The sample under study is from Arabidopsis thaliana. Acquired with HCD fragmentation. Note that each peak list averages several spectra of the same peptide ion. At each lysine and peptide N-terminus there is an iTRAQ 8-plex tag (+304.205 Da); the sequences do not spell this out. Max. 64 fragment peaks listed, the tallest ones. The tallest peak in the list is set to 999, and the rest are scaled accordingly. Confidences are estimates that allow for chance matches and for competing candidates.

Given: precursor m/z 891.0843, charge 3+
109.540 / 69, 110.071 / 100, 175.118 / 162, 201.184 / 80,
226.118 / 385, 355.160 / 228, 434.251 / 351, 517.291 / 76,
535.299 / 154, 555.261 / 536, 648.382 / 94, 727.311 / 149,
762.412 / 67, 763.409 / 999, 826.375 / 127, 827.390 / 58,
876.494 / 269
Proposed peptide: ETLDLPQEVGNDDDVGDGGHER
Est. probability: 0.90
Modifications: only the fixed ones
Molecular formula: C102[13C]7H171N32[15N]O45
Explained intensity: 95%
Backbone bonds with an ion: 9 of 21
Marked peaks: 110.071 = imm. H, 175.118 = y1, 226.118 = internal PQ, 355.160 = internal PQE, 434.251 = b1, 517.291 = b2-H2O, 535.299 = b2, 555.261 = y5, 648.382 = b3, 727.311 = y7, 763.409 = b4, 826.375 = y8, 827.390 = y8 iso1, 876.494 = b5